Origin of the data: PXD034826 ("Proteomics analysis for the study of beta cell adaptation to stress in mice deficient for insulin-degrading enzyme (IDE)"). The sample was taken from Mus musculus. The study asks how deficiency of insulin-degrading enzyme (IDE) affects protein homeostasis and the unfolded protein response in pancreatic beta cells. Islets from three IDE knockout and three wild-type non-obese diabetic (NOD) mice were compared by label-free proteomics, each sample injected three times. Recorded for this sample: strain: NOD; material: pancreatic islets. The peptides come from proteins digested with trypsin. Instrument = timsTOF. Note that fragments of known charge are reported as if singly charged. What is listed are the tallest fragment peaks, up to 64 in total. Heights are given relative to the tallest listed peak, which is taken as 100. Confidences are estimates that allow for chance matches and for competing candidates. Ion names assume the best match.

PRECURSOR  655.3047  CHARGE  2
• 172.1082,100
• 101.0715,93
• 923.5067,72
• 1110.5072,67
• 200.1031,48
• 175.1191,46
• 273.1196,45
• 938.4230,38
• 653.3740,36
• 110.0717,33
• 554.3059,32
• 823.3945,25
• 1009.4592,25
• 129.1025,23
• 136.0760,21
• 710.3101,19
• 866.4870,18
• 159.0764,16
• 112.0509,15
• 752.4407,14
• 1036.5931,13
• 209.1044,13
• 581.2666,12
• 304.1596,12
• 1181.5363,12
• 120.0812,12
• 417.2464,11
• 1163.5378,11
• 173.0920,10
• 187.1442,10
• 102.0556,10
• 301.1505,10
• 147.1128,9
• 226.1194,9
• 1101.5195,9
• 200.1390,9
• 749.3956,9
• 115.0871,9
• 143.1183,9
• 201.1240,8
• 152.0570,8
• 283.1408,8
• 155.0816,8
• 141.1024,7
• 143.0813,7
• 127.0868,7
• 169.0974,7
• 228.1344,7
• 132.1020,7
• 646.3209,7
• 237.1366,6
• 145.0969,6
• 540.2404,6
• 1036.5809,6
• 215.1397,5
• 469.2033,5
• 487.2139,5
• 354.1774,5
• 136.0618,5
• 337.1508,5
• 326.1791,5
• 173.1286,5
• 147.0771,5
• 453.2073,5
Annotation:
101.07  a1
102.06  immonium E
136.08  immonium Y
145.10  internal AT-CO
155.08  internal AT-H2O
172.11  a2
173.09  internal AT
175.12  y1
200.10  b2
273.12  y2-NH3
283.14  b3-H2O
301.15  b3
354.18  b4-H2O
453.21  y3
469.20  b5-H2O
487.21  b5
581.27  y4
710.31  y5
823.39  y6
938.42  y7
1009.46  y8
1110.51  y9
1163.54  y10-H2O
1181.54  y10
Ranking:
1. (cam)-AATADLEQYDR - 0.80
Measured neutral mass: 1308.595 Da